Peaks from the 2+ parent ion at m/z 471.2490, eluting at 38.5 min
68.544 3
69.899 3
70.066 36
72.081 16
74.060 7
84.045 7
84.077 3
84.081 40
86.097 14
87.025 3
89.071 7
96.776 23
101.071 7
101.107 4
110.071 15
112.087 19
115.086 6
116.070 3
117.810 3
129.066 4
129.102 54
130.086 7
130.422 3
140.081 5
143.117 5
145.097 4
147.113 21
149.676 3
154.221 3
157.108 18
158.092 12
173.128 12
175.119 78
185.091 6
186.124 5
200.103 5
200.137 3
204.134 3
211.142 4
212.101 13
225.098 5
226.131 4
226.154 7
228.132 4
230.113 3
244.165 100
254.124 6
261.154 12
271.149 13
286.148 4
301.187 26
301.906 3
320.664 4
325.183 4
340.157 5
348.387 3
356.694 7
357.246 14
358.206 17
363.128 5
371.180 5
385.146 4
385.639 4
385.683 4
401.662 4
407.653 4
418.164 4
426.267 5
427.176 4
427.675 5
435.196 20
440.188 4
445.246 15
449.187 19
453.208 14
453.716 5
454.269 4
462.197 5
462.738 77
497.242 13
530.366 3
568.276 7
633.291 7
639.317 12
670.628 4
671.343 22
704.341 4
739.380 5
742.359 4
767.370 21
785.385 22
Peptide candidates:
1. RNPEAAQR (secure)
Theoretical neutral mass: 940.4839 Da
Intensity explained: 37%
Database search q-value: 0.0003
Observed mass: 940.483 Da
Termini: one end was not made by the enzyme
Assigned peaks: 70.07 -> immonium P; 84.05 -> immonium E-H2O; 101.07 -> immonium Q; 112.09 -> immonium R-NH3; 157.11 -> y1-H2O; 158.09 -> y1-NH3; 175.12 -> y1; 254.12 -> b2-NH3; 271.15 -> b2; 286.15 -> y2-NH3; 445.25 -> y4; 462.74 -> parent-NH3²⁺; 497.24 -> b4; 568.28 -> b5; 639.32 -> b6; 671.34 -> y6; 739.38 -> a7; 767.37 -> b7; 785.39 -> y7

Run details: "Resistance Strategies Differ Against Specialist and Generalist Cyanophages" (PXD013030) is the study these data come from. Sample details: organism: Synechococcus; treatment: cyanophage infection. Proteins were digested with trypsin. Fragment spectra were generated by HCD and measured on Q Exactive.